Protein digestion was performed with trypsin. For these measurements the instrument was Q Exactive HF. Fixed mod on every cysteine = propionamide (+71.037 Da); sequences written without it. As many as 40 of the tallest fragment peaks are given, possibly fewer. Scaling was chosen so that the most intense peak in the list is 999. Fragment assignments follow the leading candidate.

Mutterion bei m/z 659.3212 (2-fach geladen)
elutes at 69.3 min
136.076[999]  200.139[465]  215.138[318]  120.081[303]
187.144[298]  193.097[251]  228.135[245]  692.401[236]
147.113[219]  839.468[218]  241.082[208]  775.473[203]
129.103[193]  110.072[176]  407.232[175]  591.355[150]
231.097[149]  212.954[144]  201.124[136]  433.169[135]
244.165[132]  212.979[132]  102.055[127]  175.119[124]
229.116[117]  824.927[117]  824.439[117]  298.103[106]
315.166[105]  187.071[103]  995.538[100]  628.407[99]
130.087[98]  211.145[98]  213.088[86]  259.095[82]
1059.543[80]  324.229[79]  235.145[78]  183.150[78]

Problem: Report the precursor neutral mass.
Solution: With 1.00728 as the proton mass, (m/z − 1.00728) × 2 = 1316.628 Da.

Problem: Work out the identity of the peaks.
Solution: 147.113 is y1, 407.232 is y3, 591.355 is y5, 692.401 is y6, 839.468 is y7, 1059.543 is y9, 259.095 is b2, 129.103 is y1-H2O, 130.087 is y1-NH3, 628.407 is y6-CH4SO, 775.473 is y7-CH4SO, 241.082 is b2-H2O, 298.103 is b3-H2O, 102.055 is a1, 231.097 is a2, 187.071 is internal-EG, 120.081 is immonium F, 136.076 is immonium Y

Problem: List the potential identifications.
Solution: EEGYFTAIM[Oxidation]LK, 99%

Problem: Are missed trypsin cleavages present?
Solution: Zero.

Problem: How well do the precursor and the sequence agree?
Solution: Error in ppm: -3.3 (calculated m/z 659.3234).